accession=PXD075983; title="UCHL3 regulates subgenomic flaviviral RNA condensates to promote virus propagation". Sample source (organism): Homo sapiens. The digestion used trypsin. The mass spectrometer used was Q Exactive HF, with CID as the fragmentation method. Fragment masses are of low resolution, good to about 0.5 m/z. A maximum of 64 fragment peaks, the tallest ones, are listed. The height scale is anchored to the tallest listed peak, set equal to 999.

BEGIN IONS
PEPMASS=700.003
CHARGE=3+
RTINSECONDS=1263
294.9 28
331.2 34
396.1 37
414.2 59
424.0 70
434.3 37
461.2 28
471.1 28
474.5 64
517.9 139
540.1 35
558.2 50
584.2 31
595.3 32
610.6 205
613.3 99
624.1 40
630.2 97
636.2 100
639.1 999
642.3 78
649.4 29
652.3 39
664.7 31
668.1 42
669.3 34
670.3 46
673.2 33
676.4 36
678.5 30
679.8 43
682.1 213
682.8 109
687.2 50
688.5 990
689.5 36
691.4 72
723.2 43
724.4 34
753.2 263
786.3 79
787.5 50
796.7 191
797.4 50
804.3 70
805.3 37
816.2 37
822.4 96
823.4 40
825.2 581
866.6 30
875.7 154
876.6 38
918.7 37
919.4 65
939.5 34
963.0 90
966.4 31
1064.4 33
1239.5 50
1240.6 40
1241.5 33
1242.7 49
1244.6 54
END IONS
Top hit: SSSSTGSEVGGQSTGSNHK[TMTpro] - 99%
Modifications: a TMTpro tag on K19
Intensity explained: 63%
Bond coverage: 9 of 18
From protein: Trinucleotide repeat-containing gene 6B protein (TNRC6B, Q9UPQ9)
Organism: Homo sapiens
Stretches of unproven order: G11-Q12, S13-K19
Peaks accounted for:
517.9,y7++
610.6,y9++
639.1,y10++
688.5,y11++
753.2,y12++
796.7,y13++
825.2,y14++
875.7,y15++
613.3,y16+++
723.2,b8
822.4,b9
1064.4,b12
434.3,y1-NH3
636.2,y17-H2O+++
630.2,y10-H2O++ or y10-NH3++
823.4,b9 M+1